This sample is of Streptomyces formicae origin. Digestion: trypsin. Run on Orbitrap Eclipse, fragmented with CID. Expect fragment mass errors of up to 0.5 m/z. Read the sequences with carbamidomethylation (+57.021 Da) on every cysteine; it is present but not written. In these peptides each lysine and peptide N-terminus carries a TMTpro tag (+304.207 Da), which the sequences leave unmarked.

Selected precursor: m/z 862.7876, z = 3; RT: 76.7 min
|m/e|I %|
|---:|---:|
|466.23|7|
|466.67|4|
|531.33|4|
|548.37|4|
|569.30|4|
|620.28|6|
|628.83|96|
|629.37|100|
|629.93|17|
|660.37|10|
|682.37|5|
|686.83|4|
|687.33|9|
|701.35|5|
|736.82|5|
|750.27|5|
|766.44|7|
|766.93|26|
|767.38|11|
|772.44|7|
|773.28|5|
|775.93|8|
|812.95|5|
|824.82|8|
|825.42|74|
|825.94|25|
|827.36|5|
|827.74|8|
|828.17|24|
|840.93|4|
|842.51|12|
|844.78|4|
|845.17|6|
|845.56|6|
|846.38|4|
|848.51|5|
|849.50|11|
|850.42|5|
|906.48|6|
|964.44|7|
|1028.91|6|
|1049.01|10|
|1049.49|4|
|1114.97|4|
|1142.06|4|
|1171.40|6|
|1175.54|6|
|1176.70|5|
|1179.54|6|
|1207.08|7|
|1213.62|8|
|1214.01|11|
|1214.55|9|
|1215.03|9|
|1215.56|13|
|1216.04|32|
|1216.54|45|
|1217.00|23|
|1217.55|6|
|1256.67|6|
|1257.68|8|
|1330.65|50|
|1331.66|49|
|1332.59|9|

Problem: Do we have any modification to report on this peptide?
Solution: No modifications to list.

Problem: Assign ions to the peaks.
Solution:
y5: 531.33
b2: 548.37
y11^2+: 628.83
y6: 660.37
y15^2+: 840.93
b5: 849.50
b5 M+1: 850.42
y20^2+: 1049.01
b9: 1215.56
y11: 1256.67
b10: 1330.65
b10 M+1: 1331.66

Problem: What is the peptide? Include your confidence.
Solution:
1) WGTAEGPVLDPVERDEATLAR: almost certain, 99%

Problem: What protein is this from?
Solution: Xylulose kinase (xylB, A0A291Q227), residues 445 to 465.

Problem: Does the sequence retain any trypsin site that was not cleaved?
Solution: The enzyme failed to cut after R14, giving a count of 1.

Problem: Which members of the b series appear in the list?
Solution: b2, b5, b9 and b10.

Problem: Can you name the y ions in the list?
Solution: y5, y6, y11, y15 and y20.